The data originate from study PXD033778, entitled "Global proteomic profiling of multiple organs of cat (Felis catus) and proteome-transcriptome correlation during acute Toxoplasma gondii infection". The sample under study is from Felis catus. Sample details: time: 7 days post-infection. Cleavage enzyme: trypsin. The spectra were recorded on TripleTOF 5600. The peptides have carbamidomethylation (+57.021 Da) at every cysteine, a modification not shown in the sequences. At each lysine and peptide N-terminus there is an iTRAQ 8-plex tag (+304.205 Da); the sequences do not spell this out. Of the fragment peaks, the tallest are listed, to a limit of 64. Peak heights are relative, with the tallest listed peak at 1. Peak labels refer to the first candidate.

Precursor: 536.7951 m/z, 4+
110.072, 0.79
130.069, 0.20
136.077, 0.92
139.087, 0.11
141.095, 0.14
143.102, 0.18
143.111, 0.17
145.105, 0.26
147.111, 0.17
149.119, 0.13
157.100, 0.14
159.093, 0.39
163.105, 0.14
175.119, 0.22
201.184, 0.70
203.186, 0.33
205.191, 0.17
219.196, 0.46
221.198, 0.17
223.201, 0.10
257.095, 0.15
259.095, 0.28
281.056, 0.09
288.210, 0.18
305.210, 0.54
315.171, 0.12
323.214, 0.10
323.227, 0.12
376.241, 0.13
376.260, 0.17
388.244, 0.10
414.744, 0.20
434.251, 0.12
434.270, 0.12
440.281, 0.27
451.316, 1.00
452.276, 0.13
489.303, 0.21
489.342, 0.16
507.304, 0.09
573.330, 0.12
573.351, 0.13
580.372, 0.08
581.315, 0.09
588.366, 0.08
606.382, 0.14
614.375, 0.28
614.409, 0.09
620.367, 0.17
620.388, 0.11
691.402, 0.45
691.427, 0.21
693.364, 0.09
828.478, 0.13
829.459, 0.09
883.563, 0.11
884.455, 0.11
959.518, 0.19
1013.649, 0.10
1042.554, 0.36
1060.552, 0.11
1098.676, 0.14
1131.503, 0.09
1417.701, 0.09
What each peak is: 110.072 -> immonium H; 136.077 -> immonium Y; 305.210 -> intact tag; 414.744 -> b5++; 451.316 -> y1; 489.342 -> b2; 614.375 -> y2; 620.367 -> b3; 691.402 -> b4; 828.478 -> b5; 959.518 -> b6; 1042.554 -> b7-H2O; 1060.552 -> b7; 1417.701 -> b10
Rank 1: AIMAHMTVEEIYK
Confidence in the match: 0.99
Mods: only the fixed ones
Chemical formula: C82[13C]14H158N22[15N]2O26S2
Theoretical neutral mass: 2143.1631 Da
Precursor error: -5.5 ppm
Share of listed intensity explained: 39%
From protein: Flotillin (FLOT1, A0ABI8A189)
Residues: 110-122